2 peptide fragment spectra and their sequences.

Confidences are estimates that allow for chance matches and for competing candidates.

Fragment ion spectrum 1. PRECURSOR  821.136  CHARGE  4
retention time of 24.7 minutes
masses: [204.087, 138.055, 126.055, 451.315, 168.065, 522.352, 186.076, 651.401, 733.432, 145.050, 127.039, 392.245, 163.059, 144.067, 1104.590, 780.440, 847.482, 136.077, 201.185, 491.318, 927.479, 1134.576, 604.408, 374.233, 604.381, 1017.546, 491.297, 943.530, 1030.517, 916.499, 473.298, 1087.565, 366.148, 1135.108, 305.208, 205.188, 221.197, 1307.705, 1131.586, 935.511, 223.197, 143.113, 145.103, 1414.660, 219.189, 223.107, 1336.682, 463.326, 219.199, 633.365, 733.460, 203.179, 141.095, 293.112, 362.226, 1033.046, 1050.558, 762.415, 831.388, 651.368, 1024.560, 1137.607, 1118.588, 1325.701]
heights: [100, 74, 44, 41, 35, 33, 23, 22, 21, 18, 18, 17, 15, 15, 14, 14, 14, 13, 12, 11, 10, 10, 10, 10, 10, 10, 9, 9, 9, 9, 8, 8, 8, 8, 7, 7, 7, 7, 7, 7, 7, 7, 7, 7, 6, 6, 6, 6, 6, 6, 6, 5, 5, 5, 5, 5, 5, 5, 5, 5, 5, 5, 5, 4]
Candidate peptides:
- [iTRAQ8plex]-SVLEN[Glycan:HexNAc2Hex5]STSYEEAK[iTRAQ8plex] (confidence 90%)
Observed mass: 3280.515 Da
Order not shown by the fragments: S8-Y9
Explained peaks: y_1 (451.32), y_2 (522.35), y_3 (651.40), y_4 (780.44), y_6 (1030.52), y_7 (1131.59), b_1 (392.25), b_2 (491.32), b_3 (604.41), b_4 (733.43), b_5 (847.48), y_4-H2O (762.42), b_2-H2O (473.30), b_6-H2O (916.50), b_7-H2O (1017.55), b_8-H2O (1104.59), a_2 (463.33), HexNAc fragment oxonium (138.06), HexNAc fragment oxonium (144.07), HexNAc-2H2O oxonium (168.07), HexNAc-H2O oxonium (186.08), HexNAc oxonium (204.09), Y0^2+ (1033.05), Y1^2+ (1134.58), internal-YE (293.11), imm Y (136.08)

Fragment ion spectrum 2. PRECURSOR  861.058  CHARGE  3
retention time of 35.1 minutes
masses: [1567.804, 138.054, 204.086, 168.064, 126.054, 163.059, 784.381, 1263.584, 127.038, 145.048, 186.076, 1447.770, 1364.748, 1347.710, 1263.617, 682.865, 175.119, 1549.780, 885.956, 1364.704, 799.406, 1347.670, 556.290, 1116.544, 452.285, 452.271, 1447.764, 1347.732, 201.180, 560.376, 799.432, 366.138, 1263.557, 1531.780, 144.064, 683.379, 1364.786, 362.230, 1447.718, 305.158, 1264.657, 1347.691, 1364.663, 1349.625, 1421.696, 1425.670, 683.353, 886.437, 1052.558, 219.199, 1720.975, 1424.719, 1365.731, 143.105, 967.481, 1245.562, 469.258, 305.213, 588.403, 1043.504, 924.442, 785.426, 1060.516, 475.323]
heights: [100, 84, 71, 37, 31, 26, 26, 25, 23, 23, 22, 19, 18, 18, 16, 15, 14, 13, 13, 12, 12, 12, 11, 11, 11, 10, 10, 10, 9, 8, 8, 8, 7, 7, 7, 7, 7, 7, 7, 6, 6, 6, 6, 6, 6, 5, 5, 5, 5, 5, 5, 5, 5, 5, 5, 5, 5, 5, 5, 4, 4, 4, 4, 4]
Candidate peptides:
- [iTRAQ8plex]-FN[Glycan:HexNAc2Hex5]GSVSFFR (confidence 90%)
Observed mass: 2580.152 Da
Order not shown by the fragments: G3-V5
Explained peaks: y_1 (175.12), y_3 (469.26), y_4 (556.29), y_7 (799.41), b_1 (452.29), y_2-NH3 (305.16), HexNAc fragment oxonium (138.05), HexNAc fragment oxonium (144.06), HexNAc-2H2O oxonium (168.06), HexNAc-H2O oxonium (186.08), HexNAc oxonium (204.09), HexHexNAc oxonium (366.14), Y0^2+ (682.87), Y2^2+ (885.96), Y0 (1364.75), Y1 (1567.80), whole tag (305.21)

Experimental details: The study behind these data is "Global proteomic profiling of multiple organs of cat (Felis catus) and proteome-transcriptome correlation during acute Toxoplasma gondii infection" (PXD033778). Source species: Felis catus. Protease used: trypsin. The mass spectrometer was TripleTOF 5600.